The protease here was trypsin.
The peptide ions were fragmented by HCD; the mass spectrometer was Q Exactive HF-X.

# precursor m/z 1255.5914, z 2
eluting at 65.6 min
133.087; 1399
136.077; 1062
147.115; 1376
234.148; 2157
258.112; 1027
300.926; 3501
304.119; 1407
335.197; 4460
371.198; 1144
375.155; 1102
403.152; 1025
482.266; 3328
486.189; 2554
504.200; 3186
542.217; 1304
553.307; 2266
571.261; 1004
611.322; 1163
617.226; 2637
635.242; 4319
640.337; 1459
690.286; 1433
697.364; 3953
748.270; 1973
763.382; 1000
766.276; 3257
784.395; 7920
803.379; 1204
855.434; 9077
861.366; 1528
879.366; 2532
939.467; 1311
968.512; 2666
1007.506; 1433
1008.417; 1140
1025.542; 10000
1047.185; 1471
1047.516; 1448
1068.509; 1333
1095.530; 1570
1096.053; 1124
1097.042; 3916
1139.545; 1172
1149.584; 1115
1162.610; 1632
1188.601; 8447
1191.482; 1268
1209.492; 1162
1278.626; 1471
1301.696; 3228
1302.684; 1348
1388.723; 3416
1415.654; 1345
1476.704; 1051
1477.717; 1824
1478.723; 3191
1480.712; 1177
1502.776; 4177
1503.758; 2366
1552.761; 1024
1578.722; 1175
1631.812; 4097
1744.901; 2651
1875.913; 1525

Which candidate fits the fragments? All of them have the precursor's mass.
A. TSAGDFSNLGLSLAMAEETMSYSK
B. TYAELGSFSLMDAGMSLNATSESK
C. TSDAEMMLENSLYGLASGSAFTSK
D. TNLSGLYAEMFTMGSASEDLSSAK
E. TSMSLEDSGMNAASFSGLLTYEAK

C; TSDAEMMLENSLYGLASGSAFTSK.

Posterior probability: 99%
Marked peaks: 1025.542 is y11; 855.434 is y9; 1188.601 is y12; 784.395 is y8; 335.197 is y3; 635.242 is b6; 1502.776 is y15; 1631.812 is y16; 697.364 is y7; 1388.723 is y14; 482.266 is y4; 766.276 is b7; 1301.696 is y13; 504.200 is b5; 968.512 is y10; 1744.901 is y17; 617.226 is b6-H2O; 486.189 is b5-H2O; 879.366 is b8; 553.307 is y5; 234.148 is y2; 748.270 is b7-H2O; 1095.530 is y21-NH3++; 861.366 is b8-H2O; 1875.913 is y18; 640.337 is y6; 304.119 is b3; 147.115 is y1; 1068.509 is y20++; 1191.482 is b11-H2O; 1209.492 is b11; 1008.417 is b9; 375.155 is b4; 136.077 is imm. Y; 403.152 is int SDAE